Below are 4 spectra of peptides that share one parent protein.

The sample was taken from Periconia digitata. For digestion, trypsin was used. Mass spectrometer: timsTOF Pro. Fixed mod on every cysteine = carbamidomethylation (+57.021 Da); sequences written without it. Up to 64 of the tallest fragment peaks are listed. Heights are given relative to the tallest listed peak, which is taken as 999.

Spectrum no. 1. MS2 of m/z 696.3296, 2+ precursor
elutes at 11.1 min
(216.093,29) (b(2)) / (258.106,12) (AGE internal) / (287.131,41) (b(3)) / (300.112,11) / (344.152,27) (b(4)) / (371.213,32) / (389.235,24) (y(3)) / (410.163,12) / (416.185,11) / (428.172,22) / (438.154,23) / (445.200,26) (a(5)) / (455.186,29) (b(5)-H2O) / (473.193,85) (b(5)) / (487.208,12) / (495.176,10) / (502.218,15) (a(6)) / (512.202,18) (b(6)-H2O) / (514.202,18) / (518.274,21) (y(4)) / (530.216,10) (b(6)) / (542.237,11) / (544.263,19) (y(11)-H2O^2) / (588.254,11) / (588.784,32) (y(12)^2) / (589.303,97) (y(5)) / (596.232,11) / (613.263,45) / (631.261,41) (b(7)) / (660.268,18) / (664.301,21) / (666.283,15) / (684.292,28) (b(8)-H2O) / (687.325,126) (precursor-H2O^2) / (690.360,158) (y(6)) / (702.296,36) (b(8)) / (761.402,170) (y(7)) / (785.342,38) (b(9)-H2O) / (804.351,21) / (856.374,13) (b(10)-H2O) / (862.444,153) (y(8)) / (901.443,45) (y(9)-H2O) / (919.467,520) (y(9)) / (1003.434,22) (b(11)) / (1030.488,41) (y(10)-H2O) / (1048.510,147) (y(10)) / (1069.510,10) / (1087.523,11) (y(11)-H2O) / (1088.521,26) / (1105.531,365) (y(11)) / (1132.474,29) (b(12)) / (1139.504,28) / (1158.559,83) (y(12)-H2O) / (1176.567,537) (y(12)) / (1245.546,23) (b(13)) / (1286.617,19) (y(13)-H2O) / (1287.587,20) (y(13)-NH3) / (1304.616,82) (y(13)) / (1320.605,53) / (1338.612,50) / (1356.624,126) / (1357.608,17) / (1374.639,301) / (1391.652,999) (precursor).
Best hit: SQAGEGTATAEEIK (prob. 0.99)

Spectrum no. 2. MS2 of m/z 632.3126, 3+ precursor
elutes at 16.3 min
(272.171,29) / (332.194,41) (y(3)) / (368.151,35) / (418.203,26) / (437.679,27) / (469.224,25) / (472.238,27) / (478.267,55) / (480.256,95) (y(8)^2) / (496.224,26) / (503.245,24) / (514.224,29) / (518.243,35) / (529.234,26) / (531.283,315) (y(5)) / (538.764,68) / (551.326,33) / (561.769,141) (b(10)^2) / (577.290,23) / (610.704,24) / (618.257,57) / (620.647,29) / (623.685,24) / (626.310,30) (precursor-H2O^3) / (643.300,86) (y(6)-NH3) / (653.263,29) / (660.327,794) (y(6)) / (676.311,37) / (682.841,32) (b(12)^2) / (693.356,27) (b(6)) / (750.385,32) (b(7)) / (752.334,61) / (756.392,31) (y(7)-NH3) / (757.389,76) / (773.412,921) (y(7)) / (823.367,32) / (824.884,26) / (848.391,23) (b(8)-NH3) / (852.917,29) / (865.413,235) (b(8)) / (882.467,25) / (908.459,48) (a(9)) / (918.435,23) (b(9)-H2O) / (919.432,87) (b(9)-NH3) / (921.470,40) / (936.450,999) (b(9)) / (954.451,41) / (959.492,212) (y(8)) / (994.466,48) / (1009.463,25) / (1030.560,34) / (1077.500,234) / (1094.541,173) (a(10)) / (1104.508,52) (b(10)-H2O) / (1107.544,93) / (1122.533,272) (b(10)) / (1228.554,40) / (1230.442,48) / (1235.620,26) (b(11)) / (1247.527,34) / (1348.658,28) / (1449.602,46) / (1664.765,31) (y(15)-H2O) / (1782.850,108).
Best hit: IVQHTNGDAWLEAQGQK (prob. 0.99)

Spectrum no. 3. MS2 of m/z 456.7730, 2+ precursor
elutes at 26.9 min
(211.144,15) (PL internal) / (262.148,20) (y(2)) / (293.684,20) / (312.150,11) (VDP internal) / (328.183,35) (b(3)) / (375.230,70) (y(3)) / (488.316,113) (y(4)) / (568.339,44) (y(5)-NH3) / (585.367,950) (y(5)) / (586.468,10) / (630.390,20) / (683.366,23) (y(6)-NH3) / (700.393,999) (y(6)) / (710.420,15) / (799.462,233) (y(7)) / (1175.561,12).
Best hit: LVDPLISR (prob. 0.99)

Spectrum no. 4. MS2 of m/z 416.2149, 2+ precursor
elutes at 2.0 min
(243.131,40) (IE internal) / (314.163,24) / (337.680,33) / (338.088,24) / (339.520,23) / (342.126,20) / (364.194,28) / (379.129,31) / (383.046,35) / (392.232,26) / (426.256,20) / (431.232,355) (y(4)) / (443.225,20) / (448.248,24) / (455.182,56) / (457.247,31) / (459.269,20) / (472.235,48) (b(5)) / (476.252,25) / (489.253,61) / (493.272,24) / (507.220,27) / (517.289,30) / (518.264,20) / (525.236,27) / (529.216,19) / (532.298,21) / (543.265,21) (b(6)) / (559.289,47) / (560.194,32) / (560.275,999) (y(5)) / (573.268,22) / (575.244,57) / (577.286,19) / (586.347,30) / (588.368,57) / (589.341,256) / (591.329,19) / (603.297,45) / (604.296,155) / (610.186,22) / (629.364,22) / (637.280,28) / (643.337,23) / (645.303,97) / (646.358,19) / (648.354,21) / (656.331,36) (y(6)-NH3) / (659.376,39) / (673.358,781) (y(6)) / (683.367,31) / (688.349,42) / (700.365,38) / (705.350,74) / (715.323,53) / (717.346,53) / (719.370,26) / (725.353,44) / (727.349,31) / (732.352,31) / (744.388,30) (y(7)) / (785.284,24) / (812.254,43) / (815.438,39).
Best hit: SAIEAANR (prob. 0.98)

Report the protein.
Iron-sulfur cluster biogenesis chaperone, mitochondrial (PDIGIT_LOCUS10318, A0A9W4UK86).

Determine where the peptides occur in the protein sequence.
IVQHTNGDAWLEAQGQK (139-155), LVDPLISR (349-356), SAIEAANR (572-579), SQAGEGTATAEEIK (620-633).

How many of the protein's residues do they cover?
That is 47 of 675 residues, so 7%.